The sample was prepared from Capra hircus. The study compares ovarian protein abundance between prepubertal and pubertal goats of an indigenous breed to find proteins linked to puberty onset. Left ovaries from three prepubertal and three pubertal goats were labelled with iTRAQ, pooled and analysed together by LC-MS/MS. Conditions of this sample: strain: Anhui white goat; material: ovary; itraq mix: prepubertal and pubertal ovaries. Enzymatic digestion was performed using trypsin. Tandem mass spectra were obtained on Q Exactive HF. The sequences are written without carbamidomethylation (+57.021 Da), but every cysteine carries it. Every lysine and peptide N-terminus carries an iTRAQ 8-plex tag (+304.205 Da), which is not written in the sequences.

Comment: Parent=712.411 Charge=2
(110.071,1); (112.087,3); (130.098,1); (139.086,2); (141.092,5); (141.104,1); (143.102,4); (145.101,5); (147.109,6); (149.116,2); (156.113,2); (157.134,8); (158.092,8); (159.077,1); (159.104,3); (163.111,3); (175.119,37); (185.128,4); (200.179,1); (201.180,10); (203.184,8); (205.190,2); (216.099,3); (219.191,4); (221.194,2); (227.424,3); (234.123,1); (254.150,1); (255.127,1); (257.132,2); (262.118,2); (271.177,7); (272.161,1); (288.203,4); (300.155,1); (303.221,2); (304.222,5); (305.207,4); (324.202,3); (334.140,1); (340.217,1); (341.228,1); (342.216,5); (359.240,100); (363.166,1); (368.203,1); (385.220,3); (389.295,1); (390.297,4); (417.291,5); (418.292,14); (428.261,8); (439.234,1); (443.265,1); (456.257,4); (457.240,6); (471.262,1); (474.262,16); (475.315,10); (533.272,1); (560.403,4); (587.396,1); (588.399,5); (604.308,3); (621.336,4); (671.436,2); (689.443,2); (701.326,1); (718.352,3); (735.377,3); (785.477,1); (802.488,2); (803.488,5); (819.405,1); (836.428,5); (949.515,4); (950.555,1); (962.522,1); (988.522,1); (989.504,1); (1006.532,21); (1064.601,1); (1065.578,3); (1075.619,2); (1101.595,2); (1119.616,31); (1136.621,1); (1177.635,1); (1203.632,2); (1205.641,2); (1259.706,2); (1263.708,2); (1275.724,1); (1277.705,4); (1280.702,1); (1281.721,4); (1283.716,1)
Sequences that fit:
- LGLTNFN[Deamidated]AIR | 99%
Calculated mass: 1422.8138 Da
Cleavages seen: 9 of 9
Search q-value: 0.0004
Precursor neutral mass: 1422.807 Da
Order not shown by the fragments: none
Peak labels: 175.119: y1 | 288.203: y2 | 359.240: y3 | 474.262: y4 | 621.336: y5 | 735.377: y6 | 836.428: y7 | 949.515: y8 | 1006.532: y9 | 418.292: b1 | 475.315: b2 | 588.399: b3 | 689.443: b4 | 803.488: b5 | 950.555: b6 | 1065.578: b7 | 1136.621: b8 | 158.092: y1-NH3 | 271.177: y2-NH3 | 341.228: y3-H2O | 342.216: y3-NH3 | 456.257: y4-H2O | 457.240: y4-NH3 | 604.308: y5-NH3 | 718.352: y6-NH3 | 819.405: y7-NH3 | 988.522: y9-H2O | 989.504: y9-NH3 | 671.436: b4-H2O | 785.477: b5-H2O | 1119.616: b8-NH3 | 390.297: a1 | 560.403: a3 | 157.134: int AI-CO | 185.128: int AI | 216.099: int TN | 234.123: int NF-CO | 254.150: int GLT-H2O | 262.118: int NF | 272.161: int GLT | 300.155: int N[Deamidated]AI | 334.140: int FN[Deamidated]A | 363.166: int TNF | 112.087: immonium R-NH3